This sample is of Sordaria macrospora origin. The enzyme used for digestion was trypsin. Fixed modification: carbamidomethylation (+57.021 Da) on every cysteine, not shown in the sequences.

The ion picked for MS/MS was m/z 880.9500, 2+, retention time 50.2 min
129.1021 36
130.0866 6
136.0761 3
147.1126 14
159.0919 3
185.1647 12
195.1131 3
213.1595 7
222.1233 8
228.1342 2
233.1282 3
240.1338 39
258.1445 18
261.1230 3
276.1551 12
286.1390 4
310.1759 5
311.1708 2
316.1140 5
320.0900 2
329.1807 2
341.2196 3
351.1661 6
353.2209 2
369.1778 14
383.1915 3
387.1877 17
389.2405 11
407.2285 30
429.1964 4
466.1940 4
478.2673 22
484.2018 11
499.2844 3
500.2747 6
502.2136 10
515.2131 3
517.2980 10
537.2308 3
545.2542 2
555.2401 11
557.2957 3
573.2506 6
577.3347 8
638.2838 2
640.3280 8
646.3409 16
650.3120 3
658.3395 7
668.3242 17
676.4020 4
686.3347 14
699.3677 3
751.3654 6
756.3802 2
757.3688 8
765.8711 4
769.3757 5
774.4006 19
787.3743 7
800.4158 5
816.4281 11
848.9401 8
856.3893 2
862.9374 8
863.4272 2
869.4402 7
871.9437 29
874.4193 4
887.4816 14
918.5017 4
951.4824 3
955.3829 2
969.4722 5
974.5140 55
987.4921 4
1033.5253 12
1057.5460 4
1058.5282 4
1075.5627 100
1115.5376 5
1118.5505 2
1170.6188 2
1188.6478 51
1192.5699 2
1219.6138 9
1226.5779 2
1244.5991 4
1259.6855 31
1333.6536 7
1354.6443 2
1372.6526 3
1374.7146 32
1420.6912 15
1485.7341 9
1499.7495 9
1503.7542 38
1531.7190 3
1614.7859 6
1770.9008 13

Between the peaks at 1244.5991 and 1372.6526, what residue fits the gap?
The separation is 128.0535, consistent with glutamine (Q) at residue mass 128.0586.

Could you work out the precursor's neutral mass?
1759.885 Da. Working: subtract the proton mass 1.00728 from the m/z, then multiply by 2.

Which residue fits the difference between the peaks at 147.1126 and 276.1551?
The residue matching the gap of 129.0425 is glutamate (E), residue mass 129.0426.

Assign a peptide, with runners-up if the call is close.
EKEDALTSLQEQLEK, 99%

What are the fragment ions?
* 129.1021 = y1-H2O
* 130.0866 = y1-NH3
* 147.1126 = y1
* 240.1338 = b2-H2O
* 258.1445 = b2
* 276.1551 = y2
* 311.1708 = internal SLQ-H2O
* 316.1140 = internal EDA
* 329.1807 = internal SLQ
* 369.1778 = b3-H2O
* 387.1877 = b3
* 389.2405 = y3
* 429.1964 = b8-NH3²⁺
* 484.2018 = b4-H2O
* 499.2844 = y4-H2O
* 500.2747 = y4-NH3
* 502.2136 = b4
* 517.2980 = y4
* 545.2542 = a5
* 555.2401 = b5-H2O
* 573.2506 = b5
* 646.3409 = y5
* 658.3395 = a6
* 668.3242 = b6-H2O
* 686.3347 = b6
* 757.3688 = y6-NH3
* 769.3757 = b7-H2O
* 774.4006 = y6
* 816.4281 = y14²⁺
* 871.9437 = p-H2O²⁺
* 874.4193 = b8
* 887.4816 = y7
* 974.5140 = y8
* 987.4921 = b9
* 1057.5460 = y9-H2O
* 1058.5282 = y9-NH3
* 1075.5627 = y9
* 1188.6478 = y10
* 1226.5779 = b11-H2O
* 1244.5991 = b11
* 1259.6855 = y11
* 1354.6443 = b12-H2O
* 1372.6526 = b12
* 1374.7146 = y12
* 1485.7341 = b13
* 1503.7542 = y13
* 1614.7859 = b14
Looks chimeric with: LVQSNWDNQVVAPYK, charge 2, m/z 880.95; its peaks: b2 213.1595, y2 310.1759, b3 341.2196, y3 407.2285, y4 478.2673, y5 577.3347, y6 676.4020, y8 918.5017, y9 1033.5253, y10 1219.6138, y11 1333.6536, y12 1420.6912